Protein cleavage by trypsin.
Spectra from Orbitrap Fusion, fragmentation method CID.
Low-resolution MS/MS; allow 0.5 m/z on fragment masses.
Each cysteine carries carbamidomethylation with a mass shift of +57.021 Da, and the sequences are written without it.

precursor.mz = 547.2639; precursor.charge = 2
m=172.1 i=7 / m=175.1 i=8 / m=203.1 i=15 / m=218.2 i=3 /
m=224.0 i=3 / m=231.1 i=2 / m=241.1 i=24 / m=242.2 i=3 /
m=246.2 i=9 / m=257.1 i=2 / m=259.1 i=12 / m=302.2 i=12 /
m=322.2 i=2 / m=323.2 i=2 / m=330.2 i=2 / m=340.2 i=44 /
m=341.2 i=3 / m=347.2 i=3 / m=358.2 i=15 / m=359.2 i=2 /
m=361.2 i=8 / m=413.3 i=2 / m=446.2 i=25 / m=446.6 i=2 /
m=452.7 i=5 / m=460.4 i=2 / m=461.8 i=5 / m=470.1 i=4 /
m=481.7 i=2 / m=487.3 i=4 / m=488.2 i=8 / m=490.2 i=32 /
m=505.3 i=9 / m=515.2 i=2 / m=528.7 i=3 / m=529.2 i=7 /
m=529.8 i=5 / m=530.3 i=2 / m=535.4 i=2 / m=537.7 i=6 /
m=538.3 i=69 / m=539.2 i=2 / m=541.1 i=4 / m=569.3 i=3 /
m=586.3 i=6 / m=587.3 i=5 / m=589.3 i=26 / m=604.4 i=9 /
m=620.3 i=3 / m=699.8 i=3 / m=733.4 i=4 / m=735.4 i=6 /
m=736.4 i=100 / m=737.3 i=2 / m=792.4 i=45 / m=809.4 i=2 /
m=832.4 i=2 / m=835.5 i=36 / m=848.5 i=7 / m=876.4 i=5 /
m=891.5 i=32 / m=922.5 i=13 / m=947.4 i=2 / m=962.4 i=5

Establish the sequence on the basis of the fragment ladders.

The precursor appears at m/z 547.2639 with charge 2+; its neutral mass is 1092.513 Da.

The y-ion series, read from the C-terminus, with a start of 19.018 (water plus a proton):
y1 175.1: +156.1 = R
y2 246.2: +71.1 = A
y3 361.2: +115.0 = D
y4 490.2: +129.0 = E
y5 589.3: +99.1 = V
y6 736.4: +147.1 = F
y7 835.5: +99.1 = V
y8 922.5: +87.0 = S
Subtracting the last y ion from MH+: 171.0 = a mass that would fit G + N

Here is the b series, read from the N-terminus and starting from a proton (1.007):
b2 172.1: +171.1 = a mass that would fit G + N
b3 259.1: +87.0 = S
b4 358.2: +99.1 = V
b5 505.3: +147.1 = F
b6 604.4: +99.1 = V
b7 733.4: +129.0 = E
b8 848.5: +115.1 = D
Taking water and the last b ion from MH+ leaves 227.0 = a mass that would fit A + R, or K/Q + V, or L/I + N

What the steps support is {171.1}SVFVEDAR; they leave the rest open.

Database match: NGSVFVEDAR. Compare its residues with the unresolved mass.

Gap 171.1 -> NG (171.064)
The peptide's calculated mass is 1092.520 Da.

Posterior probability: 0.99
Fragment annotation:
y6: 736.4
p-H2O++: 538.3
b4-H2O: 340.2
y7: 835.5
a9: 891.5
y4: 490.2
y5: 589.3
b3-H2O: 241.1
b4: 358.2
y8: 922.5
b3: 259.1
y2: 246.2
b6: 604.4
b5: 505.3
y3: 361.2
b5-NH3: 488.2
y1: 175.1
b2: 172.1
b8: 848.5
b6-H2O: 586.3
y9-NH3: 962.4
y8++: 461.8
b5-H2O: 487.3
b7: 733.4
b4 isotope: 359.2
a4: 330.2
y6 isotope: 737.3
a3: 231.1